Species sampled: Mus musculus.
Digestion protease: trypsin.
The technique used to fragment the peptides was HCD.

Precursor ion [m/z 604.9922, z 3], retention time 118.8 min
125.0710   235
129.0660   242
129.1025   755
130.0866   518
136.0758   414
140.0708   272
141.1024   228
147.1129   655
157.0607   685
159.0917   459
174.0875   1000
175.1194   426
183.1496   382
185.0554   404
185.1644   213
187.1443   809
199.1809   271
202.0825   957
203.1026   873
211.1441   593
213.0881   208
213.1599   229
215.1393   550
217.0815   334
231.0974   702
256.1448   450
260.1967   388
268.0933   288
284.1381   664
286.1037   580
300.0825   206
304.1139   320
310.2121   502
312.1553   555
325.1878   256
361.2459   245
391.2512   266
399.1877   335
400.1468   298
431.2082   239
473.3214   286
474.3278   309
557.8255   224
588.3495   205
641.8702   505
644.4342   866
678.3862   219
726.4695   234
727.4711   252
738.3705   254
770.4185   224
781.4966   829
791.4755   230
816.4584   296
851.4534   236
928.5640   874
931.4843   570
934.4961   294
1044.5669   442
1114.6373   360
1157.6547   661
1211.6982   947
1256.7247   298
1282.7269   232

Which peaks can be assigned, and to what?
147.1129 [y1], 260.1967 [y2], 361.2459 [y3], 474.3278 [y4], 644.4342 [y6], 781.4966 [y7], 391.2512 [y7 2+], 928.5640 [y8], 1114.6373 [y9], 557.8255 [y9 2+], 1211.6982 [y10], 1282.7269 [y11], 641.8702 [y11 2+], 202.0825 [b2], 129.1025 [y1-H2O], 130.0866 [y1-NH3], 185.0554 [b2-NH3], 300.0825 [b3-NH3], 400.1468 [b4-H2O], 174.0875 [a2], 286.1037 [SDT-H2O internal], 304.1139 [SDT internal], 431.2082 [PWF internal], 738.3705 [PWFHGI internal], 159.0917 [imm W]

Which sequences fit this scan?
NSDTIAPWFHGILTLK
Probability: 99%
Other possibilities: none

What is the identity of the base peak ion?
Ion: a2. m/z: 174.0875. Corresponds to the first 2 residues (NS), charge 1+, minus CO.

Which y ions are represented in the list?
y1, y2, y3, y4, y6, y7, y8, y9, y10 and y11.